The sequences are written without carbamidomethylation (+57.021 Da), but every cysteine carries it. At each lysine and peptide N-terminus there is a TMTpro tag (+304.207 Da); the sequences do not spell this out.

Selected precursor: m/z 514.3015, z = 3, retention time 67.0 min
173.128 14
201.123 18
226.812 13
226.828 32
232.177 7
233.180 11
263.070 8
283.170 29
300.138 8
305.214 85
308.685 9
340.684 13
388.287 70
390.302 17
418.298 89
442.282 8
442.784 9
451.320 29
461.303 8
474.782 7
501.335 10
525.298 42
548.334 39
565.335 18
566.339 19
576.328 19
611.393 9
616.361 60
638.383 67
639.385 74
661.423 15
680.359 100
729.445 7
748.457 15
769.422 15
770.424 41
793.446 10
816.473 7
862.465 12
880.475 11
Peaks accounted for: {"305.214": "cleaved tag", "390.302": "a1", "418.298": "b1", "451.320": "y1", "501.335": "b2-CH4SO", "548.334": "y2", "565.335": "b2", "616.361": "b3-CH4SO", "661.423": "y3", "680.359": "b3", "729.445": "b4-CH4SO", "748.457": "y4", "793.446": "b4", "816.473": "b5-CH4SO", "862.465": "b5-H2O", "880.475": "b5"}
Rank 1: LM[Oxidation]DLSIN[Ammonia-loss]K - favoured, 75%
Precursor neutral mass: 1539.883 Da

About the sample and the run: Protease: trypsin. Tandem mass spectra were obtained on Orbitrap Fusion Lumos.